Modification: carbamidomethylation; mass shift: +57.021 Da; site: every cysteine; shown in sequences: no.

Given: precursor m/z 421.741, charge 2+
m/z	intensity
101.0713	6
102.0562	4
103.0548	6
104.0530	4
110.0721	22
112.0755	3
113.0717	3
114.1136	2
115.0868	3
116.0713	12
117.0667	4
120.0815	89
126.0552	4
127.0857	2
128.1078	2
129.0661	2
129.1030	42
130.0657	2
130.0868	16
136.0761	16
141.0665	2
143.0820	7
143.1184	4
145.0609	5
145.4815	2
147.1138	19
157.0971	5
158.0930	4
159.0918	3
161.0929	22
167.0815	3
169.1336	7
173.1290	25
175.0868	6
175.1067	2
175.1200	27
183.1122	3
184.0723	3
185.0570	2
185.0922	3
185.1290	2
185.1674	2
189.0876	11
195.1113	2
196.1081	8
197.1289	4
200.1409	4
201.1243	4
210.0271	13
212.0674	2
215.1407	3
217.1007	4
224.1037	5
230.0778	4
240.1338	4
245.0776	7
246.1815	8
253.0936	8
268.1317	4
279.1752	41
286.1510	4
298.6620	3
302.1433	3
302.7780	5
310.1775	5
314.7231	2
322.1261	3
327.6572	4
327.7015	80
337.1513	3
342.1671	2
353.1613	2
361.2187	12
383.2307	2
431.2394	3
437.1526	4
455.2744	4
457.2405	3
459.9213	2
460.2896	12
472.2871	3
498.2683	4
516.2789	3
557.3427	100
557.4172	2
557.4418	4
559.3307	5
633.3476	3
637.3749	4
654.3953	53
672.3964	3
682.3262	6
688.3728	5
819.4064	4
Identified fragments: {"157.0971": "SP-CO internal", "158.0930": "y1-NH3", "161.0929": "a2", "167.0815": "SP-H2O internal", "169.1336": "PV-CO internal", "175.1200": "y1", "185.0922": "SP internal", "189.0876": "b2", "197.1289": "PV internal", "268.1317": "b3-H2O", "279.1752": "y5(2+)", "327.7015": "y6(2+)", "361.2187": "y3", "383.2307": "PVSV internal", "460.2896": "y4", "557.3427": "y5", "637.3749": "y6-NH3", "654.3953": "y6"}
Likeliest peptide: TSPPVSVR
Probability correct: 99%
Not ruled out: none
Molecular formula: C36H63N11O12
Intensity explained: 44%
Backbone bonds with an ion: 5 of 7
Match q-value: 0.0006
Measured neutral mass: 841.467 Da
Order not fixed by the main ion series: T1-S2, S6-V7

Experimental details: The study covers Mus musculus and Rattus norvegicus. Protein cleavage by trypsin. MS2 fragmentation method: HCD.